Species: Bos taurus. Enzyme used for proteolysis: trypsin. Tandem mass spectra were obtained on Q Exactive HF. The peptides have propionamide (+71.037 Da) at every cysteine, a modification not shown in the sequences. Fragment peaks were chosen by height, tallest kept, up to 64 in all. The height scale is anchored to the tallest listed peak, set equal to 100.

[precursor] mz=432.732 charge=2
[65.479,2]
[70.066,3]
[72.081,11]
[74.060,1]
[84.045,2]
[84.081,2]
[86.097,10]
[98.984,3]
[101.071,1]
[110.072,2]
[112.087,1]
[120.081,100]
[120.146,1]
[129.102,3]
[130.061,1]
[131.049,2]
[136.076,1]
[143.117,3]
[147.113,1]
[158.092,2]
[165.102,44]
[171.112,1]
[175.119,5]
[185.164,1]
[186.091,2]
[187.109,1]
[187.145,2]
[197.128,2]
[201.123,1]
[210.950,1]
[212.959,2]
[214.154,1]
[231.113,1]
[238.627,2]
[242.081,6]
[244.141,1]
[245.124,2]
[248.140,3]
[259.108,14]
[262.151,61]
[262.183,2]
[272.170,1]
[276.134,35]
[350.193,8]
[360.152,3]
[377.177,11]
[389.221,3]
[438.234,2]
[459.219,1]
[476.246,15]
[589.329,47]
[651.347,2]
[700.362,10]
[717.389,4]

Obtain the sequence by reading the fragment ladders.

At charge 2+, a precursor m/z of 432.732 gives a neutral mass of 863.449 Da.

Stepping through the y ions from the C-terminus, beginning from water plus a proton (19.018):
y1 175.119: +156.101 = R
y2 262.151: +87.032 = S
y3 377.177: +115.026 = D
y4 476.246: +99.069 = V
y5 589.329: +113.083 = L/I
y6 717.389: +128.060 = Q
Step from the last y ion to MH+: 147.07 = F

The b series goes from the N-terminus, and its starting value is a proton (1.007):
b2 276.134: +275.127 = a gap that may be F + Q, or K + M(+15.99) (this step gives no order)
b3 389.221: +113.087 = L/I

The matched peptide is FQLVDSR, calculated mass 863.450 Da. Telling L from I takes more than these masses.

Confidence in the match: confident, 99%
Interpreted peaks: 72.081 is imm V, 84.045 is imm Q-NH3, 86.097 is imm L/I, 101.071 is imm Q, 112.087 is imm R-NH3, 120.081 is imm F, 158.092 is y(1)-NH3, 175.119 is y(1), 238.627 is y(4)^2+, 244.141 is y(2)-H2O, 245.124 is y(2)-NH3, 248.140 is a(2), 259.108 is b(2)-NH3, 262.151 is y(2), 276.134 is b(2), 350.193 is y(6)-H2O^2+, 360.152 is y(3)-NH3, 377.177 is y(3), 389.221 is b(3), 459.219 is y(4)-NH3, 476.246 is y(4), 589.329 is y(5), 700.362 is y(6)-NH3, 717.389 is y(6)